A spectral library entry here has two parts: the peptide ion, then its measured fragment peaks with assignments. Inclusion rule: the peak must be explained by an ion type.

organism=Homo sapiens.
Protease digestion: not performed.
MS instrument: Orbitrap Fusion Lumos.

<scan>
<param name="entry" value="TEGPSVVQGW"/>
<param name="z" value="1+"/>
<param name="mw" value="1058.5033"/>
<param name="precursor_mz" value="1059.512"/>
<peaks>
<Peak mz="205.10" relInt="19" ann="y1"/>
<Peak mz="224.10" relInt="37" ann="GPS-H2O internal"/>
<Peak mz="231.10" relInt="22" ann="b2"/>
<Peak mz="242.11" relInt="27" ann="GPS internal"/>
<Peak mz="266.15" relInt="40" ann="PSV-H2O internal"/>
<Peak mz="284.16" relInt="51" ann="PSV internal"/>
<Peak mz="288.12" relInt="25" ann="b3"/>
<Peak mz="341.18" relInt="26" ann="GPSV internal"/>
<Peak mz="372.17" relInt="32" ann="y3-H2O"/>
<Peak mz="383.23" relInt="20" ann="PSVV internal"/>
<Peak mz="390.18" relInt="18" ann="y3"/>
<Peak mz="454.19" relInt="26" ann="b5-H2O"/>
<Peak mz="543.28" relInt="43" ann="a6"/>
<Peak mz="553.26" relInt="100" ann="b6-H2O"/>
<Peak mz="571.27" relInt="34" ann="b6"/>
<Peak mz="652.33" relInt="42" ann="b7-H2O"/>
</peaks>
</scan>
Conf.: 0.99